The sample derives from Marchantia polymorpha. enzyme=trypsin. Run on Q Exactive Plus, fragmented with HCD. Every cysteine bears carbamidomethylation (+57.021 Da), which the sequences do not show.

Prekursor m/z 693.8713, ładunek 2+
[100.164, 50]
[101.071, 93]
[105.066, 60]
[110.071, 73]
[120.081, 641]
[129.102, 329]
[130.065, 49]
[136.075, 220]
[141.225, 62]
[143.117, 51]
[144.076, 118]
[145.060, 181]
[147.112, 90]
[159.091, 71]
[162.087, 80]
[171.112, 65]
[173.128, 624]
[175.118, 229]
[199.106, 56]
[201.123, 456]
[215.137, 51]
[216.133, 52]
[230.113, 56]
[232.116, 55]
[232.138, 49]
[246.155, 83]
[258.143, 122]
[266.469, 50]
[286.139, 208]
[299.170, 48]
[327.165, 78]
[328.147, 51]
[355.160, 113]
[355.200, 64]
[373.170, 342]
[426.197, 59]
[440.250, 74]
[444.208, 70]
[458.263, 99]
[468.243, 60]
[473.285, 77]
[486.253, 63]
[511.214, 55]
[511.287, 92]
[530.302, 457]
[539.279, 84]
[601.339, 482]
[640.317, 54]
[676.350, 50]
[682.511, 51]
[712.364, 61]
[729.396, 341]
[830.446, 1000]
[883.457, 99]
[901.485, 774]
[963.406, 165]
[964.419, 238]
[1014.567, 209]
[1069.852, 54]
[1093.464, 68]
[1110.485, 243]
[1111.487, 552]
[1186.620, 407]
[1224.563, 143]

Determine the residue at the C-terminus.
Arginine (R).

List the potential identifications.
SLGDLATQAGGGIAR
Match probability: 0.99
Alternatives: none

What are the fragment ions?
101.071: Q immonium, 143.117: internal LG-CO, 171.112: internal LG, 173.128: a2, 175.118: y1, 201.123: b2, 230.113: internal TQ, 246.155: y2, 258.143: b3, 286.139: internal LGD, 299.170: internal GGIA, 355.160: b4-H2O, 373.170: b4, 468.243: b5-H2O, 473.285: y5, 486.253: b5, 530.302: y6, 539.279: b6-H2O, 601.339: y7, 712.364: y8-NH3, 729.396: y8, 830.446: y9, 901.485: y10, 1014.567: y11, 1186.620: y13

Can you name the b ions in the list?
b2, b3, b4 and b5.

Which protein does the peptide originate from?
Methyltransferase (AXG93_3005s1130, A0A176WLD1), residues 2 to 16.

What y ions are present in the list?
y1, y2, y5, y6, y7, y8, y9, y10, y11 and y13.